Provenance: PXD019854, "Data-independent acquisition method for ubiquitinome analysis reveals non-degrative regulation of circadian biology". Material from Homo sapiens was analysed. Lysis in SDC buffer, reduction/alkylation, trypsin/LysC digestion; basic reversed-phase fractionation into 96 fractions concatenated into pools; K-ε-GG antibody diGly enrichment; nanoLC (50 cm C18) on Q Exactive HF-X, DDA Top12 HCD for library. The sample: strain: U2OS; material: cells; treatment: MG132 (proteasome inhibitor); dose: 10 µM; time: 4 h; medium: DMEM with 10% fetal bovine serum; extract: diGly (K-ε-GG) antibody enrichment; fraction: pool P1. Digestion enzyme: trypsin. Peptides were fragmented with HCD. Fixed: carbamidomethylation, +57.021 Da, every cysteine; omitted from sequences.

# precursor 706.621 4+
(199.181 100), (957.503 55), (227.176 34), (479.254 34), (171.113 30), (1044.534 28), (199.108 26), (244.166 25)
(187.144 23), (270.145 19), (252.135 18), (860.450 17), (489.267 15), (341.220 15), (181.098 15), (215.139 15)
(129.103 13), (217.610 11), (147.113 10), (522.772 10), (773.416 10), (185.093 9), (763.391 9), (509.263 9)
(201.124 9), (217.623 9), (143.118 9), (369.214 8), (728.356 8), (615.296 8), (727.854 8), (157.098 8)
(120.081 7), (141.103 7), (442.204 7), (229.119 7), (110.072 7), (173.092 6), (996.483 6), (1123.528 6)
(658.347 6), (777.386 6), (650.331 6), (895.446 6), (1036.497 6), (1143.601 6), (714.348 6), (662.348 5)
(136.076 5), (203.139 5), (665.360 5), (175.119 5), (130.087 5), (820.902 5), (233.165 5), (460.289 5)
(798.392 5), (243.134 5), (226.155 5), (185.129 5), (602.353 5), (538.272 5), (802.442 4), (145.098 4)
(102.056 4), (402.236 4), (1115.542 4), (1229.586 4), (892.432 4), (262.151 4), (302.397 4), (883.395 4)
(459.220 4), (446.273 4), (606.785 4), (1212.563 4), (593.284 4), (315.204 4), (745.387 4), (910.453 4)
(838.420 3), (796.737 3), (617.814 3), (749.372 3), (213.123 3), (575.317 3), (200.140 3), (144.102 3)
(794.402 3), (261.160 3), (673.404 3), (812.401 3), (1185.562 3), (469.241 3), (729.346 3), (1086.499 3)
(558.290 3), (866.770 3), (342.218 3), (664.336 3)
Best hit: IIPTAVTM(+15.99)EHISEK(+114.04)VSPSGNISSAPK
Confidence: fairly high
Mods: oxidation on M8 and a diglycine remnant of ubiquitin on K14 | Share of listed intensity explained: 61% | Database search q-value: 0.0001 | Organism: Homo sapiens | Precursor neutral mass: 2822.455 Da
Interpreted peaks: 199.18 [a_2] | 957.50 [y_10] | 227.18 [b_2] | 479.25 [y_10^2+] | 171.11 [internal-AV] | 1044.53 [y_11] | 199.11 [internal-PT] | 244.17 [y_2] | 270.15 [internal-PTA] | 252.14 [internal-PTA-18] | 860.45 [y_9] | 489.27 [y_5] | 181.10 [internal-PT-18] | 129.10 [y_1-18] | 147.11 [y_1] | 522.77 [y_11^2+] | 773.42 [y_8] | 185.09 [internal-SP] | 201.12 [internal-VT] | 143.12 [internal-AV-28] | 369.21 [internal-PTAV] | 157.10 [internal-SP-28] | 110.07 [imm. H] | 173.09 [internal-TA] | 1143.60 [y_12] | 130.09 [y_1-17] | 226.16 [y_2-18] | 602.35 [y_6] | 145.10 [internal-TA-28] | 102.06 [imm. E] | 402.24 [y_4] | 459.22 [internal-SEK(+114.04)] | 315.20 [y_3] | 469.24 [internal-PSGNI] | 558.29 [internal-SEK(+114.04)V]